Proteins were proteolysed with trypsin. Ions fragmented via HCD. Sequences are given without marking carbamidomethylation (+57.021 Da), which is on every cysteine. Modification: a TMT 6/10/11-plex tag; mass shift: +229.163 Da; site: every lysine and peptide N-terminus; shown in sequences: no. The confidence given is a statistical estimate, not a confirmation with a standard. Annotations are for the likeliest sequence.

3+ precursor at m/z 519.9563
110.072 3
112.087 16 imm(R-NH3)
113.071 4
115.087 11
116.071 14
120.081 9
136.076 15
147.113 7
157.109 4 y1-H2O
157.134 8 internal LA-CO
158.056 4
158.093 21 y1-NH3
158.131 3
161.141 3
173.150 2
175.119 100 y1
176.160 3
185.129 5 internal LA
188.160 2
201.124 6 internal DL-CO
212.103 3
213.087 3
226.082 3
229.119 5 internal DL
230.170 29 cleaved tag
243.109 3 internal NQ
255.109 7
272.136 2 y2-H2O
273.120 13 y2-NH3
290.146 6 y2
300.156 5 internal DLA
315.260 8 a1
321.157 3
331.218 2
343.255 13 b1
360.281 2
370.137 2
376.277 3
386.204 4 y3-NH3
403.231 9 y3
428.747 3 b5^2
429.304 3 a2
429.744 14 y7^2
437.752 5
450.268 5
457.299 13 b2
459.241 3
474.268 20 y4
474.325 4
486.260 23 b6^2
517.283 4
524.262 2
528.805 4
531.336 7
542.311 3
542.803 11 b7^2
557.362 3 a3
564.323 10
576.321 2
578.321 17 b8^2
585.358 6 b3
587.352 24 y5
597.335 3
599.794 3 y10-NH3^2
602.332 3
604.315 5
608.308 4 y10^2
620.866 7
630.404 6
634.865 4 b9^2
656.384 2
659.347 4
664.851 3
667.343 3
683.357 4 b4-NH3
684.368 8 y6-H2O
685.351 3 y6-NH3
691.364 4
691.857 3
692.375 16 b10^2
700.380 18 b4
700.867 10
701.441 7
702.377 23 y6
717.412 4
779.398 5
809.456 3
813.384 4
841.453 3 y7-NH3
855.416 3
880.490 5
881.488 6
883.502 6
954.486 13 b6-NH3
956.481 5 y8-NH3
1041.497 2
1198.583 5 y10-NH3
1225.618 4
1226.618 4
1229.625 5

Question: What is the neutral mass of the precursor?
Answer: The value is 1556.847 Da, the product of (m/z − 1.00728) and 3.

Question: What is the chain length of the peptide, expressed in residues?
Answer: The peptide has 11 residues.

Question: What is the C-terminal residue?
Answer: Residue: arginine (R).

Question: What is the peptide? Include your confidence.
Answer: LNQDRDLALDR
Match confidence: 0.99

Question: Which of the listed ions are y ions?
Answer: y1, y2, y3, y4, y5, y6, y7 and y10.

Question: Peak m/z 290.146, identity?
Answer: m/z 290.146 is due to y2, that is, the last 2 residues (DR), charge 1+.